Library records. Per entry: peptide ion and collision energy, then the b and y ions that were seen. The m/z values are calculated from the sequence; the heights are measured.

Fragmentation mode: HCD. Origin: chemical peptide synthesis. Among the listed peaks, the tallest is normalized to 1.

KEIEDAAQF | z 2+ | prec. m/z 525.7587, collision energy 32
<pre>
686.34/1.00 b6
166.09/0.89 y1
757.37/0.74 b7
615.30/0.37 b5
885.43/0.27 b8
294.14/0.12 y2
371.23/0.11 b3
500.27/0.08 b4
258.14/0.06 b2
343.67/0.06 b6++
379.19/0.04 b7++
308.15/0.03 b5++
365.18/0.01 y3
</pre>

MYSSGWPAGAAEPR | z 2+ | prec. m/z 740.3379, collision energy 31
<pre>
768.40/1.00 y8
272.17/0.18 y2
1185.56/0.17 y12
1011.50/0.11 y10
1098.53/0.10 y11
954.48/0.08 y9
295.11/0.07 b2
600.31/0.07 y6
384.70/0.05 y8++
671.35/0.05 y7
382.14/0.04 b3
175.12/0.03 y1
472.25/0.03 y4
526.20/0.02 b5
543.29/0.01 y5
</pre>

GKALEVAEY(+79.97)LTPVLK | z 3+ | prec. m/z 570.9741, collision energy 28
<pre>
456.32/1.00 y4
557.37/0.54 y5
598.36/0.49 b6
913.48/0.42 y7
669.39/0.40 b7
521.76/0.39 y8++
557.28/0.37 y9++
670.45/0.32 y6
1042.52/0.23 y8
260.20/0.21 y2
1041.47/0.21 b9
499.29/0.20 b5
147.11/0.18 y1
798.44/0.18 b8
521.24/0.11 b9++
370.24/0.07 b4
628.30/0.06 b11++
186.12/0.05 b2
257.16/0.04 b3
</pre>

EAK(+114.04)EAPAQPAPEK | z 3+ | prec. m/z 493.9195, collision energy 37
<pre>
373.21/1.00 y3
541.30/0.53 y5
837.45/0.53 y8
444.25/0.21 y4
740.39/0.21 y7
443.22/0.19 b3
147.11/0.18 y1
419.23/0.18 y8++
271.15/0.11 y5++
276.16/0.09 y2
643.30/0.09 b5
201.09/0.06 b2
370.70/0.06 y7++
811.39/0.04 b7
</pre>

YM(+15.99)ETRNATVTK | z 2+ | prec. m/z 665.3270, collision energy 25
<pre>
248.16/1.00 y2
1082.49/0.91 b9
147.11/0.39 y1
1183.54/0.34 b10
592.27/0.25 b10++
983.43/0.20 b8
1019.55/0.19 y9
347.23/0.18 y3
492.22/0.16 b8++
890.51/0.13 y8
311.11/0.12 b2
583.80/0.11 y10++
541.75/0.10 b9++
882.38/0.10 b7
440.15/0.06 b3
448.28/0.06 y4
445.76/0.04 y8++
697.30/0.03 b5
</pre>

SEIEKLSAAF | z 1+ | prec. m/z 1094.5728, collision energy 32
<pre>
700.39/1.00 b6
459.21/0.60 b4
330.17/0.57 b3
217.08/0.54 b2
787.42/0.33 b7
636.37/0.25 y6
929.49/0.24 b9
587.30/0.23 b5
858.46/0.22 b8
765.41/0.08 y7
878.50/0.04 y8
237.12/0.02 y2
166.09/0.01 y1
</pre>

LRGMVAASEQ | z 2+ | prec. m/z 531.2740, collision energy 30
<pre>
147.08/1.00 y1
915.47/0.66 b9
699.40/0.49 b7
786.43/0.33 b8
628.36/0.25 b6
557.32/0.16 b5
363.15/0.11 y3
276.12/0.09 y2
458.25/0.05 b4
434.19/0.04 y4
270.19/0.03 b2
350.20/0.03 b7++
393.72/0.03 b8++
505.23/0.03 y5
314.68/0.02 b6++
</pre>

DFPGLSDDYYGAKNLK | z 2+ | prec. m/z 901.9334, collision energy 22
<pre>
770.89/1.00 y14++
844.42/0.28 y15++
1273.61/0.07 y11
956.52/0.06 y8
530.26/0.05 b5
847.35/0.03 b8
1071.55/0.03 y9
263.10/0.02 b2
374.24/0.02 y3
417.18/0.02 b4
502.33/0.02 y4
630.39/0.02 y6
793.46/0.02 y7
1186.57/0.02 y10
732.32/0.01 b7
828.88/0.01 b15++
</pre>

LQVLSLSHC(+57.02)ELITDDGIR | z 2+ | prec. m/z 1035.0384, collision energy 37
<pre>
242.15/1.00 b2
345.22/0.85 y3
460.25/0.40 y4
341.22/0.34 b3
1191.57/0.24 y10
1415.66/0.23 y12
175.12/0.18 y1
1328.63/0.14 y11
676.33/0.12 y6
1031.54/0.12 y9
902.49/0.10 y8
575.28/0.09 y5
789.41/0.09 y7
664.82/0.08 y11++
1528.74/0.07 y13
1615.77/0.07 y14
1728.86/0.06 y15
914.47/0.05 y16++
</pre>

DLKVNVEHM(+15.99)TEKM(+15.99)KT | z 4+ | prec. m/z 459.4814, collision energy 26
<pre>
536.27/1.00 y13+++
519.24/0.62 y8++
570.32/0.33 b5
583.76/0.29 y9++
450.71/0.19 y7++
572.62/0.19 b14+++
120.07/0.14 y1
229.12/0.14 b2
493.57/0.14 y12+++
669.39/0.14 b6
346.50/0.10 y8+++
573.96/0.10 y14+++
690.32/0.10 y11++
285.67/0.05 b5++
633.30/0.05 y10++
</pre>

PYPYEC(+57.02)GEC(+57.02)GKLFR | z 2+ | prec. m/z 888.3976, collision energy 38
<pre>
1126.51/1.00 y9
261.12/0.94 b2
1255.56/0.86 y10
1515.67/0.72 y12
966.48/0.66 y8
1418.62/0.52 y11
780.42/0.44 y6
758.34/0.34 y12++
175.12/0.28 y1
620.39/0.23 y5
435.27/0.20 y3
563.76/0.18 y9++
322.19/0.17 y2
909.46/0.14 y7
709.81/0.13 y11++
628.28/0.12 y10++
563.37/0.08 y4
839.87/0.04 y13++
358.18/0.03 b3
483.74/0.03 y8++
1678.74/0.03 y13
</pre>